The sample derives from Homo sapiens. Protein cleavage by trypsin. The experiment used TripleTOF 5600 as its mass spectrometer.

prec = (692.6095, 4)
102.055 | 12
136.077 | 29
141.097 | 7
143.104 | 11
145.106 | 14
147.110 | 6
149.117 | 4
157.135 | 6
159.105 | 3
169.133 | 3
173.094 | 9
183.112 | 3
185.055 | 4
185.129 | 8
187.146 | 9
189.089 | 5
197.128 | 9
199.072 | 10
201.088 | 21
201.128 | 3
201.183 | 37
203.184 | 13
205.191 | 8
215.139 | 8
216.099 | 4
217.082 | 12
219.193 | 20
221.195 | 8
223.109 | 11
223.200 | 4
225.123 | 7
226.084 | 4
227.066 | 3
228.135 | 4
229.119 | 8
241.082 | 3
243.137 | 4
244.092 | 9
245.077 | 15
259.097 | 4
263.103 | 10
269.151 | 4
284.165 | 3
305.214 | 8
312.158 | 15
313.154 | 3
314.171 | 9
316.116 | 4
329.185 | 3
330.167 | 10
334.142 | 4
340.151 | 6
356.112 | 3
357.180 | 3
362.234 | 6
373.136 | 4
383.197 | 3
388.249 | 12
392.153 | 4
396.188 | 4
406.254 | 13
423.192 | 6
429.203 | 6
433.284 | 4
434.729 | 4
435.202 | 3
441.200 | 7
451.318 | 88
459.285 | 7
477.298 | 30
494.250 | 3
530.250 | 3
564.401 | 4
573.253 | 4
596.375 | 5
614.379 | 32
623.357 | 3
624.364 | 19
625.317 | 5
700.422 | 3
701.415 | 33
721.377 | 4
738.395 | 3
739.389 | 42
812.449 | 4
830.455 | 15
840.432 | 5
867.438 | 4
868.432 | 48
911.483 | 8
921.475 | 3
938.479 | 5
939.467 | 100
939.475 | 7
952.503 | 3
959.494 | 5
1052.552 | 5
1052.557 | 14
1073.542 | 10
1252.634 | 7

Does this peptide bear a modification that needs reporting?
Yes. Mods: an iTRAQ 8-plex tag on the N-terminus and an iTRAQ 8-plex tag on K19.

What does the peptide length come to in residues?
19 residues in total.

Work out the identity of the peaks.
y1 451.318 | y2 614.379 | y3 701.415 | y4 830.455 | y5 959.494 | y6 1073.542 | b1 406.254 | b2 477.298 | b3 624.364 | b4 739.389 | b5 868.432 | b6 939.475 | b7 1052.557 | b9 1252.634 | y4-H2O 812.449 | b2-H2O 459.285 | b4-H2O 721.377 | b6-H2O 921.475 | a3 596.375 | internal EAI 314.171 | internal LDT 330.167 | internal NEE 373.136 | imm(E) 102.055 | imm(Y) 136.077 | intact tag 305.214

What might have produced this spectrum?
- [iTRAQ8plex]-TAFDEAIAELDTLNEESYK[iTRAQ8plex] - very high, 99%

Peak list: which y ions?
y1, y2, y3, y4, y5 and y6.

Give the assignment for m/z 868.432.
That's b5 at m/z 868.432, in other words the first 5 residues (TAFDE), charge 1+.

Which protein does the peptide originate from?
14-3-3 protein beta/alpha (YWHAB, P31946), residues 196 to 214.